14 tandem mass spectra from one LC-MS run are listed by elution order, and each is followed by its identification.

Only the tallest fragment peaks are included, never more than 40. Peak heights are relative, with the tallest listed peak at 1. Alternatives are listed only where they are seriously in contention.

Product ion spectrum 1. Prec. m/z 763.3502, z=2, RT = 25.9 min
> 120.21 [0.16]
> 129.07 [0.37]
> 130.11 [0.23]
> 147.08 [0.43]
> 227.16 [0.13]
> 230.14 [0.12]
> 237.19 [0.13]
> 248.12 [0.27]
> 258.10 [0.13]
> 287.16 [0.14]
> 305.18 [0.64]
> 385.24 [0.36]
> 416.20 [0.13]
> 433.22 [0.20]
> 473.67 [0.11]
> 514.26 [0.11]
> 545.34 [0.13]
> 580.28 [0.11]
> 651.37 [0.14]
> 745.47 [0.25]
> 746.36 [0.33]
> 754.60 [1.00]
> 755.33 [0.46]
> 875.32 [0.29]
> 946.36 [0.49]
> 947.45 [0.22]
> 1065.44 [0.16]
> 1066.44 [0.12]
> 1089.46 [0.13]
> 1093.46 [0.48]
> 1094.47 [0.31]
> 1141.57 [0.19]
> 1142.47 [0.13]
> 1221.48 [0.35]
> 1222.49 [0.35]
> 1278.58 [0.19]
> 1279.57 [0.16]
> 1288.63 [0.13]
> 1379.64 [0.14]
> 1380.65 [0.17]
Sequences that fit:
#1 RLDECEEAFQGTK: highly likely, 90%
What each peak is:
* 754.60 = prec-18(2+)
* 305.18 = y3
* 946.36 = b8
* 1093.46 = b9
* 755.33 = prec-17(2+)
* 147.08 = y1
* 129.07 = a1
* 385.24 = b3
* 1221.48 = b10
* 746.36 = b6
* 1094.47 = b9+i
* 875.32 = b7
* 248.12 = y2
* 947.45 = b8+i
* 433.22 = y4
* 1278.58 = b11
* 1141.57 = y10
* 1279.57 = b11+i
* 1065.44 = a9
* 120.21 = imm(F)
* 287.16 = y3-18
* 651.37 = y6
* 1379.64 = b12
* 1142.47 = y10+i
* 416.20 = y4-17
* 230.14 = y2-18
* 514.26 = b4
* 580.28 = y5
* 473.67 = b8(2+)

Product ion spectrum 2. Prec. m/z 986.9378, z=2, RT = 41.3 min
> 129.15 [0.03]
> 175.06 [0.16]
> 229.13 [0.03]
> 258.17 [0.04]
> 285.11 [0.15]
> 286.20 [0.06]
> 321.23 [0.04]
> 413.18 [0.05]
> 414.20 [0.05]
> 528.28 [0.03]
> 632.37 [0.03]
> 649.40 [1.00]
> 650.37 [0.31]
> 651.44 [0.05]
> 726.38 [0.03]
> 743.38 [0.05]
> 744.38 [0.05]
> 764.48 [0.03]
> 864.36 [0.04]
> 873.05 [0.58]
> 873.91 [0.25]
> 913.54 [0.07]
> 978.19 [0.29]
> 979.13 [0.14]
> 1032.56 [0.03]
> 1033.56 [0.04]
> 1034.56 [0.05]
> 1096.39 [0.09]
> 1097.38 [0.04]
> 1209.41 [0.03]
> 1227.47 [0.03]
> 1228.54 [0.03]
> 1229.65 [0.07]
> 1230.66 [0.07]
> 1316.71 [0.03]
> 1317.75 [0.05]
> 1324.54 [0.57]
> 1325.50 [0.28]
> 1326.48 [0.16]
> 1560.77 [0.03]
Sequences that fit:
#1 IDMSSNNGCMRDPTLYR: highly likely, 90%
What each peak is:
* 649.40 = y5
* 873.05 = y15(2+)
* 1324.54 = b12
* 650.37 = y5+i
* 978.19 = prec-18(2+)
* 175.06 = y1
* 744.38 = b7-18
* 1034.56 = y8-17
* 321.23 = y2-17
* 1033.56 = y8-18
* 632.37 = y5-17
* 229.13 = b2
* 764.48 = y6
* 1209.41 = b11

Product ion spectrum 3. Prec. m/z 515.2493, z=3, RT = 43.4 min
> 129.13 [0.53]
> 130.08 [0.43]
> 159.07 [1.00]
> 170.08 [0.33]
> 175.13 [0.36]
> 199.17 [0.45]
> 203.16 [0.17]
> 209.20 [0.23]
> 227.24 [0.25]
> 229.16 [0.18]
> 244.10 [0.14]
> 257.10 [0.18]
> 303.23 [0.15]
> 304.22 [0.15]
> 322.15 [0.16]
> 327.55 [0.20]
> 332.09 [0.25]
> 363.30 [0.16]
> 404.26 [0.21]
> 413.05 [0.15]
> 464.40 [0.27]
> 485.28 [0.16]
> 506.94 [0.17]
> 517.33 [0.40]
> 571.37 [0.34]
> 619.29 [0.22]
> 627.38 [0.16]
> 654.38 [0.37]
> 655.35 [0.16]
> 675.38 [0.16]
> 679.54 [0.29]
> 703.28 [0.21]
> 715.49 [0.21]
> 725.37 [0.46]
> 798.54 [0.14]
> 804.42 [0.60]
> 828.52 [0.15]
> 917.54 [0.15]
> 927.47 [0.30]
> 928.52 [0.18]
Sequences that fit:
#1 WSEDVCVAHLTQR: highly likely, 90%
What each peak is:
* 159.07 = imm(W)
* 725.37 = y6
* 517.33 = y4
* 654.38 = y5
* 175.13 = y1
* 571.37 = y10(2+)
* 927.47 = y8
* 679.54 = y12(2+)
* 464.40 = y8(2+)
* 404.26 = y3
* 928.52 = y8+i
* 655.35 = y5+i
* 363.30 = y6(2+)
* 303.23 = y2
* 413.05 = y7(2+)

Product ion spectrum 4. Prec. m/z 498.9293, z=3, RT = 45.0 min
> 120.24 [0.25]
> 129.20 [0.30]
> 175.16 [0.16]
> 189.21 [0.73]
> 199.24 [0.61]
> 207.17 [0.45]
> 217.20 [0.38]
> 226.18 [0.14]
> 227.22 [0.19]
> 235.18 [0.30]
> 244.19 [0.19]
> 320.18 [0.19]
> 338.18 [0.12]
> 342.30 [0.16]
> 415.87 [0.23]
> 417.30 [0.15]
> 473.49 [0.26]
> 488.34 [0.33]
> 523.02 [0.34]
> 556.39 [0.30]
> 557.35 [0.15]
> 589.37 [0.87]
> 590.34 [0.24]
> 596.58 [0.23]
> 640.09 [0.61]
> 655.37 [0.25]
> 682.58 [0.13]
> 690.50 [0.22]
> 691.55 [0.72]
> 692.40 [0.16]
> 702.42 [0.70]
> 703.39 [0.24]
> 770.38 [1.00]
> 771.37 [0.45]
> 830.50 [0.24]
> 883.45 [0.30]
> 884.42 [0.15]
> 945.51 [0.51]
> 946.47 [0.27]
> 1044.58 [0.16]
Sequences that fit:
#1 LCSFVDKLTAQNR: highly likely, 90%
What each peak is:
* 589.37 = y5
* 189.21 = a2
* 691.55 = y12(2+)
* 702.42 = y6
* 640.09 = y11(2+)
* 945.51 = y8
* 217.20 = b2
* 523.02 = y9(2+)
* 488.34 = y4
* 946.47 = y8+i
* 473.49 = y8(2+)
* 120.24 = imm(F)
* 703.39 = y6+i
* 590.34 = y5+i
* 830.50 = y7
* 596.58 = y10(2+)
* 415.87 = y7(2+)
* 175.16 = y1
* 1044.58 = y9
* 417.30 = y3
* 226.18 = b4(2+)
* 682.58 = y12-18(2+)

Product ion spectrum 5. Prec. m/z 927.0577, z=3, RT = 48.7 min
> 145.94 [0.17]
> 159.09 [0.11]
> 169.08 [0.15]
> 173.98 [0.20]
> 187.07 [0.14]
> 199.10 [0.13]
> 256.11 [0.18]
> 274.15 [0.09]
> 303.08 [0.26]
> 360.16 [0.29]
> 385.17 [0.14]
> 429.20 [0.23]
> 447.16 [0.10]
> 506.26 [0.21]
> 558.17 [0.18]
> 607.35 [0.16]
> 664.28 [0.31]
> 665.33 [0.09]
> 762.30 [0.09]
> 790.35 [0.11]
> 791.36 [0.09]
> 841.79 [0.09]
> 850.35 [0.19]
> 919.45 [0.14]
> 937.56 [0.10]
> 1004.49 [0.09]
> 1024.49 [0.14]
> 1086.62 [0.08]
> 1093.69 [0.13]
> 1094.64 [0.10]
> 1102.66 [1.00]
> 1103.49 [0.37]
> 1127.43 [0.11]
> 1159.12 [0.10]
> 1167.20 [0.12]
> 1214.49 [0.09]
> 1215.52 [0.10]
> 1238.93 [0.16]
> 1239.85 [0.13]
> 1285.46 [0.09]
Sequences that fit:
#1 [+42.0106]-MEGSEPVAAHQGEEASCSSWGTGSTNK: highly likely, 90%
What each peak is:
* 1102.66 = y22(2+)
* 664.28 = y7
* 360.16 = b3
* 303.08 = b2
* 429.20 = b4-18
* 506.26 = y5
* 173.98 = b1
* 850.35 = y8
* 558.17 = b5-18
* 607.35 = y6
* 1238.93 = y25(2+)
* 919.45 = y9-18
* 1024.49 = y10
* 1093.69 = y22-18(2+)
* 1167.20 = y23(2+)
* 159.09 = imm(W)
* 1127.43 = y11
* 447.16 = b4
* 937.56 = y9
* 665.33 = y7+i
* 1214.49 = y12
* 1004.49 = y20(2+)
* 1285.46 = y13

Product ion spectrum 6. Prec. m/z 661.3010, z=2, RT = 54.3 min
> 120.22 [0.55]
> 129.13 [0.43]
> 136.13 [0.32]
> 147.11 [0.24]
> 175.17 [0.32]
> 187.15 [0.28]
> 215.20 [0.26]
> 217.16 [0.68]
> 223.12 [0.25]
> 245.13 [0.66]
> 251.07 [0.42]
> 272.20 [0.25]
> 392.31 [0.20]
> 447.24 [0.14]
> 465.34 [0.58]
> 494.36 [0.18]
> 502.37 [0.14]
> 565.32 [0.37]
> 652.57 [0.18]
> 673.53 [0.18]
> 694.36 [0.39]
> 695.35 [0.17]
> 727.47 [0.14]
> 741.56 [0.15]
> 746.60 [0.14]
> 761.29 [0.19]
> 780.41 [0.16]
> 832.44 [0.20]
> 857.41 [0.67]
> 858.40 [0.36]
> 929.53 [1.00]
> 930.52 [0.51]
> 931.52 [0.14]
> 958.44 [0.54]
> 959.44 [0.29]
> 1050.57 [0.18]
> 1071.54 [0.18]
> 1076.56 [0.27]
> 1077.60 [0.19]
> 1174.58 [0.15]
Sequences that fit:
#1 FCLTYEASMTR: highly likely, 90%
What each peak is:
* 857.41 = y7
* 465.34 = b4
* 958.44 = y8
* 251.07 = b2
* 694.36 = y6
* 565.32 = y5
* 858.40 = y7+i
* 175.17 = y1
* 136.13 = imm(Y)
* 959.44 = y8+i
* 223.12 = a2
* 1071.54 = y9
* 494.36 = y4
* 652.57 = prec-18(2+)
* 695.35 = y6+i
* 1174.58 = y10
* 447.24 = b4-18

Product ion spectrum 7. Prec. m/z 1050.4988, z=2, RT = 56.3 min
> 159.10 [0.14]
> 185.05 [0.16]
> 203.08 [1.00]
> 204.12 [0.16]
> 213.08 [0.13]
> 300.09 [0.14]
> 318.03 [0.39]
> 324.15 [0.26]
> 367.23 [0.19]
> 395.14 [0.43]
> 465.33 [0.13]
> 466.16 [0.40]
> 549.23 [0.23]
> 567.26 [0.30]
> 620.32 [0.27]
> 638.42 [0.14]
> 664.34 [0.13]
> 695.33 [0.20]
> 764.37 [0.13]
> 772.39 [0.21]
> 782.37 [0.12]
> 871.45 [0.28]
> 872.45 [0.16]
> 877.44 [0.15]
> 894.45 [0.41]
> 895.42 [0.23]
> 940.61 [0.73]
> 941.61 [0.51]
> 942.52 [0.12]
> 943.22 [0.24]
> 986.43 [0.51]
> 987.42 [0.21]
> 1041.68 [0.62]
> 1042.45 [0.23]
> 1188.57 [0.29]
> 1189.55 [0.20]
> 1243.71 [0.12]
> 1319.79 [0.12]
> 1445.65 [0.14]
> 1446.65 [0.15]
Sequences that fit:
#1 QPDAATAGSLPTKGDSWVDPS: highly likely, 90%
What each peak is:
* 203.08 = y2
* 1041.68 = prec-18(2+)
* 986.43 = y20(2+)
* 395.14 = b4-17
* 894.45 = b10-18
* 466.16 = b5-17
* 318.03 = y3
* 567.26 = b6-17
* 1188.57 = y11
* 871.45 = y18-18(2+)
* 324.15 = b3-17
* 1189.55 = y11+i
* 695.33 = b8-17
* 185.05 = y2-18
* 1446.65 = y14+i
* 159.10 = imm(W)
* 638.42 = b7-17
* 1445.65 = y14
* 300.09 = y3-18
* 465.33 = b5-18
* 782.37 = b9-17

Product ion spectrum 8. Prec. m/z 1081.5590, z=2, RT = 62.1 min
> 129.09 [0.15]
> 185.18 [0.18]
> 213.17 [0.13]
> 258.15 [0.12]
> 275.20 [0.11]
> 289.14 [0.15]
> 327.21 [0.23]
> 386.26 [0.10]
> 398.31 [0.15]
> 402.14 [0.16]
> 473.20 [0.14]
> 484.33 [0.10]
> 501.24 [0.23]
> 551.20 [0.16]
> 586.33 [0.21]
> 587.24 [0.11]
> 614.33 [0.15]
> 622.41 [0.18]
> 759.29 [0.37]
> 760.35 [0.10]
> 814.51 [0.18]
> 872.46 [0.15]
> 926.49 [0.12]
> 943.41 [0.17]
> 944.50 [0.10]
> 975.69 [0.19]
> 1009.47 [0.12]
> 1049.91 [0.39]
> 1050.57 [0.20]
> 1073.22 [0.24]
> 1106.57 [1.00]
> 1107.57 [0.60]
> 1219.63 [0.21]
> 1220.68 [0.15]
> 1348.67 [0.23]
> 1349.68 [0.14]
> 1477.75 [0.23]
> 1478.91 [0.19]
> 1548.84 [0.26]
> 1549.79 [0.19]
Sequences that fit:
#1 LVNACLAEELPHIHAFEQK: highly likely, 90%
What each peak is:
* 1106.57 = y9
* 1107.57 = y9+i
* 759.29 = y6
* 1548.84 = y13
* 327.21 = b3
* 501.24 = b5
* 1348.67 = y11
* 1477.75 = y12
* 586.33 = a6
* 1219.63 = y10
* 1478.91 = y12+i
* 975.69 = y17(2+)
* 1549.79 = y13+i
* 622.41 = y5
* 185.18 = a2
* 814.51 = b8
* 943.41 = b9
* 551.20 = y4
* 614.33 = b6
* 1220.68 = y10+i
* 129.09 = y1-18
* 398.31 = b4
* 872.46 = y7
* 473.20 = a5
* 1349.68 = y11+i
* 213.17 = b2
* 258.15 = y2-17
* 926.49 = b9-17
* 1009.47 = y8
* 275.20 = y2
* 760.35 = y6+i
* 484.33 = b5-17
* 944.50 = b9+i
* 386.26 = y3-18

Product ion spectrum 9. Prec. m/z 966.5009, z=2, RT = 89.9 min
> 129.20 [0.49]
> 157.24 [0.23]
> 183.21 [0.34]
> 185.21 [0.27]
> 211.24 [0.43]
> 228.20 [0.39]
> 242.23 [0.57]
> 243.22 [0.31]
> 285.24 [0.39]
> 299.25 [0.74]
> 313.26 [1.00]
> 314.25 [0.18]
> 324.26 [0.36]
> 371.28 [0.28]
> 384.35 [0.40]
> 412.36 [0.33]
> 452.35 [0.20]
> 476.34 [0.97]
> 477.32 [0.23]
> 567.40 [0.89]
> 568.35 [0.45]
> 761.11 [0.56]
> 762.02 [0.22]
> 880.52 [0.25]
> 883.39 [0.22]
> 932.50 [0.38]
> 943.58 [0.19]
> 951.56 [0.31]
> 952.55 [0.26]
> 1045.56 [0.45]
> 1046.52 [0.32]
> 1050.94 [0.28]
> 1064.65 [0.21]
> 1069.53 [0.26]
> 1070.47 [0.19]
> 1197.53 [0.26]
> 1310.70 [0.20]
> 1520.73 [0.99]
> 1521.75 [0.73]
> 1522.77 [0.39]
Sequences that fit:
#1 AIGAVPLIQGEYMIPCEK: highly likely, 90%
What each peak is:
* 313.26 = b4
* 1520.73 = y13
* 476.34 = y4
* 1521.75 = y13+i
* 242.23 = b3
* 761.11 = y13(2+)
* 129.20 = y1-18
* 384.35 = a5
* 285.24 = a4
* 412.36 = b5
* 185.21 = b2
* 1069.53 = y9
* 1197.53 = y10
* 477.32 = y4+i
* 157.24 = a2
* 883.39 = y7
* 1310.70 = y11
* 1070.47 = y9+i

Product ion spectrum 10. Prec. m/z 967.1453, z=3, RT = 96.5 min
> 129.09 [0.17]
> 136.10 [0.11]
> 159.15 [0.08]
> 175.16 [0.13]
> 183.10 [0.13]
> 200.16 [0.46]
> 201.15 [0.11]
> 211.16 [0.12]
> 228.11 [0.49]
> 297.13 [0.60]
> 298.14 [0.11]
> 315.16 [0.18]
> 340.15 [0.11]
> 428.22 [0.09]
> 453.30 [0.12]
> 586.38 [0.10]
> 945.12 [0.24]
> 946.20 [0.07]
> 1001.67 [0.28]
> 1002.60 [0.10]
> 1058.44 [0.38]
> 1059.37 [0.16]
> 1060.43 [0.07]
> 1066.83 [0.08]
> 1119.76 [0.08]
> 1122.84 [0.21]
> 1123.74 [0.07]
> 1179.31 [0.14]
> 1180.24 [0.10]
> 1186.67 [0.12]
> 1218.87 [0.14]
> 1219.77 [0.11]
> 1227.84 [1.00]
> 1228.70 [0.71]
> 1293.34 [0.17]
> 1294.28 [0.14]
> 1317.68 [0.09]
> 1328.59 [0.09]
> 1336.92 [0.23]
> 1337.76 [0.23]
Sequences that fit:
#1 NLSMPLELICSDEHMQGSGSLAQAVIR: highly likely, 90%
What each peak is:
* 1227.84 = y23(2+)
* 297.13 = b3-18
* 228.11 = b2
* 200.16 = a2
* 1058.44 = y20(2+) or y11
* 1001.67 = y10 or y19(2+)
* 945.12 = y18(2+)
* 1336.92 = y25(2+)
* 1122.84 = y21(2+)
* 315.16 = b3
* 1293.34 = y24(2+)
* 1179.31 = y22(2+)
* 175.16 = y1
* 1186.67 = y12
* 211.16 = b2-17
* 586.38 = y5
* 428.22 = b4-18
* 1317.68 = y13

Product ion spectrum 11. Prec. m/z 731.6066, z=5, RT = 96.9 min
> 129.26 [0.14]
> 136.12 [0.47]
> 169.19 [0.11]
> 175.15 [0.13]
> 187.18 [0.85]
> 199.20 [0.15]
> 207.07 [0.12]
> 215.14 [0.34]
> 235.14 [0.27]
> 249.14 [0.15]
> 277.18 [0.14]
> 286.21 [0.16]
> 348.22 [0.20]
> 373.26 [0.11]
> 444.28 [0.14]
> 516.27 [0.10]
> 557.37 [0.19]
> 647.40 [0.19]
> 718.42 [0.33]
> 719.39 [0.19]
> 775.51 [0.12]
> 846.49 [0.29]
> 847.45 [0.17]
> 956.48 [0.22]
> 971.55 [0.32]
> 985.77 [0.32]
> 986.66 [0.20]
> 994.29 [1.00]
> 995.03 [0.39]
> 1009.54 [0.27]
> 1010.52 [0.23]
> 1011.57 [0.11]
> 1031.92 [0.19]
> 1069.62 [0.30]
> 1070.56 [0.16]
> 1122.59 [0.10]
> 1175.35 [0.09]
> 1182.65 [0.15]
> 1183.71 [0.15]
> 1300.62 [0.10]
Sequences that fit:
#1 TLAYLLPAIVHINHQPYLERGDGPICLVLAPTR: highly likely, 90%
What each peak is:
* 994.29 = y27(3+)
* 187.18 = a2
* 136.12 = imm(Y)
* 215.14 = b2
* 985.77 = y18(2+)
* 1069.62 = y29(3+)
* 846.49 = y16-18(2+)
* 647.40 = a6
* 557.37 = y5
* 1031.92 = y28(3+)
* 286.21 = b3
* 444.28 = y4
* 175.15 = y1
* 373.26 = y3
* 1300.62 = y23(2+)
* 1122.59 = y11-17
* 1175.35 = y21(2+)

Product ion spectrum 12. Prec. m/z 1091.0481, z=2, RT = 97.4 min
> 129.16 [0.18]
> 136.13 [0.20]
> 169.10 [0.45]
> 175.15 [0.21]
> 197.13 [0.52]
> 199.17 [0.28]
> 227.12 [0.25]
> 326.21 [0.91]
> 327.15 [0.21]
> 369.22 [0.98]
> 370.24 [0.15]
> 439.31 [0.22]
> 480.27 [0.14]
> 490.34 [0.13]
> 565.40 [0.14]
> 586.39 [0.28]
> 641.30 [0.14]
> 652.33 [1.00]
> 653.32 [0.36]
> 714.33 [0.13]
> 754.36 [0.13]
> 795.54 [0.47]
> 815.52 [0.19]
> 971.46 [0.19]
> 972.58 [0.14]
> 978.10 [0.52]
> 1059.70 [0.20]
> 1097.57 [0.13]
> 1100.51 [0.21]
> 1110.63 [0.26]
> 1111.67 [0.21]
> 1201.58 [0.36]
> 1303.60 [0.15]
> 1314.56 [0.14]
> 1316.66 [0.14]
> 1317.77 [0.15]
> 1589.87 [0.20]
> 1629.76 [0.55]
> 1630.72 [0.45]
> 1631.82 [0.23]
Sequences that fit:
#1 LLPVEPCDLTEGFDPSVPPR: highly likely, 90%
What each peak is:
* 652.33 = y6
* 369.22 = y3
* 1629.76 = y15
* 978.10 = y18(2+)
* 1630.72 = y15+i
* 653.32 = y6+i
* 1201.58 = y11
* 199.17 = a2
* 227.12 = b2
* 175.15 = y1
* 1100.51 = y10
* 815.52 = y15(2+)
* 971.46 = y9
* 370.24 = y3+i
* 972.58 = y9+i
* 1314.56 = y12

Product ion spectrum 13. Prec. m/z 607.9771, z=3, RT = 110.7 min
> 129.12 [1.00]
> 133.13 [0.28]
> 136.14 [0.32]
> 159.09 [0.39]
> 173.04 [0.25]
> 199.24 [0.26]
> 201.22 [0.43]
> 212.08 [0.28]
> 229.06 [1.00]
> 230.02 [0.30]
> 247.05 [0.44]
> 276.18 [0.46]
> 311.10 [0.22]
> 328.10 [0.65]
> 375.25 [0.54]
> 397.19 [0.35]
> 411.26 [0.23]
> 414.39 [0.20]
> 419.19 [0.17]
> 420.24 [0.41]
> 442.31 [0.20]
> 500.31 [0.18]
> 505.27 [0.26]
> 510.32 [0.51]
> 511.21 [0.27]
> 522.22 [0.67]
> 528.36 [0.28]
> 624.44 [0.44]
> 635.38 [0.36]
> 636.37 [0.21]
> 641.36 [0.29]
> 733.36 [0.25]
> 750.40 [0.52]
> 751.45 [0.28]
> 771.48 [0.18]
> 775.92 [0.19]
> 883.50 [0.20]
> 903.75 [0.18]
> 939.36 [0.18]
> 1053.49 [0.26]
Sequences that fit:
#1 NNVSLLQSCIDLFKNN: highly likely, 90%
What each peak is:
* 229.06 = b2
* 522.22 = y4
* 328.10 = b3
* 375.25 = y3
* 750.40 = y6
* 247.05 = y2
* 201.22 = a2
* 635.38 = y5
* 397.19 = b4-18
* 641.36 = b6
* 212.08 = b2-17
* 133.13 = y1
* 528.36 = b5
* 505.27 = y4-17
* 1053.49 = y9
* 733.36 = y6-17
* 311.10 = b3-17
* 500.31 = a5

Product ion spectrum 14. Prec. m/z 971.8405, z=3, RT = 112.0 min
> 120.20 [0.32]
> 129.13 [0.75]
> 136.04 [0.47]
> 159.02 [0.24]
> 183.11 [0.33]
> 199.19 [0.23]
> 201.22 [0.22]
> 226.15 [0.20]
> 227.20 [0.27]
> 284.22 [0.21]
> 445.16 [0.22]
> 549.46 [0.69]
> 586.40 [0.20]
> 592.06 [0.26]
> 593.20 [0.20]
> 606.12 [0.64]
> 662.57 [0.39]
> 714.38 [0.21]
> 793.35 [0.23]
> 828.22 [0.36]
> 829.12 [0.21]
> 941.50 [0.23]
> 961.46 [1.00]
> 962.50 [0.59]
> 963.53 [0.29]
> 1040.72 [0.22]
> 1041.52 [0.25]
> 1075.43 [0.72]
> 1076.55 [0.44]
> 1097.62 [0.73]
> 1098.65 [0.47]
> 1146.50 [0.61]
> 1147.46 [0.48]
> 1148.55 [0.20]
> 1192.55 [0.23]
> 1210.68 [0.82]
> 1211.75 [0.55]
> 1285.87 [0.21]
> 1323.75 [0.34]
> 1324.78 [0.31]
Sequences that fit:
#1 LGRPTLSSEVGIIICDIANPASLDEMAK: highly likely, 90%
What each peak is:
* 961.46 = y9
* 1210.68 = b12
* 129.13 = y1-18
* 1097.62 = b11
* 1075.43 = y10
* 549.46 = b11(2+)
* 606.12 = b12(2+)
* 1146.50 = y11
* 962.50 = y9+i
* 1211.75 = b12+i
* 1147.46 = y11+i
* 1098.65 = b11+i
* 1076.55 = y10+i
* 662.57 = b13(2+)
* 828.22 = b16(2+)
* 1323.75 = b13
* 1324.78 = b13+i
* 793.35 = y7
* 941.50 = b9
* 201.22 = y2-17
* 1040.72 = b10
* 593.20 = y5

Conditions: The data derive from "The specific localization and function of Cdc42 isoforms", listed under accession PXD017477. The sample originates from Homo sapiens. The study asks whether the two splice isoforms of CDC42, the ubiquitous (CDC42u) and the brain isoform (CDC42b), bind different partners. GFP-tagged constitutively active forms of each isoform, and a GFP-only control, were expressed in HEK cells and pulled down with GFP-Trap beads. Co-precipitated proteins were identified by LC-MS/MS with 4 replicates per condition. GFP-Trap pull-down from transfected HEK cell lysates, on-bead trypsin/LysC digestion, C18 StageTip desalting; nanoLC C18 50 cm, 100 min gradient, Orbitrap Fusion with HCD and ion-trap MS/MS; Sequest HT/Proteome Discoverer search results (.msf). Proteins were proteolysed with trypsin. Measured on Orbitrap Fusion (HCD). Fragment tolerance: 0.5 m/z.